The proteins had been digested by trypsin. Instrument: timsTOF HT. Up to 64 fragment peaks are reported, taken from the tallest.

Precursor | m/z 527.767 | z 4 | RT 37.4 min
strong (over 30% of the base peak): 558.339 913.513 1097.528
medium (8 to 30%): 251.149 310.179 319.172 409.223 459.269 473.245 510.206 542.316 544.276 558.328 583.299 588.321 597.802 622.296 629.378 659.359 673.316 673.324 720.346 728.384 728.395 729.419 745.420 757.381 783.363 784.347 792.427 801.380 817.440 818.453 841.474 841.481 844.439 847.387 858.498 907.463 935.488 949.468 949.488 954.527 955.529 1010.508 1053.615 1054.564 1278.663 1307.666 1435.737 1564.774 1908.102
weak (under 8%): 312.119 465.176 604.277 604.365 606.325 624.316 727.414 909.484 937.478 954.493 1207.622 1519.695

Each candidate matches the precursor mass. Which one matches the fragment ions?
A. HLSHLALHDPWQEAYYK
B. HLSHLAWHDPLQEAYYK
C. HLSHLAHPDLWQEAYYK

B
Matching b and y ions: 11 for A, 13 for B and 11 for C.

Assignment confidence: very strong
Peak labels: {"b(2)": 251.149, "y(2)": 310.179, "int(SHLA)": 409.223, "y(3)": 473.245, "y(4)": 544.276, "b(5)": 588.321, "b(10)++": 597.802, "b(6)": 659.359, "y(5)": 673.316, "y(6)-H2O": 783.363, "y(6)-NH3": 784.347, "y(6)": 801.380, "b(9)": 1097.528, "b(11)": 1307.666, "b(12)": 1435.737, "b(13)": 1564.774}
Likely co-fragmented peptide: FDYAVGGLGR, charge 2, m/z 527.77; its peaks: y(5) 459.269, y(6) 558.339, y(7) 629.378, y(9) 907.463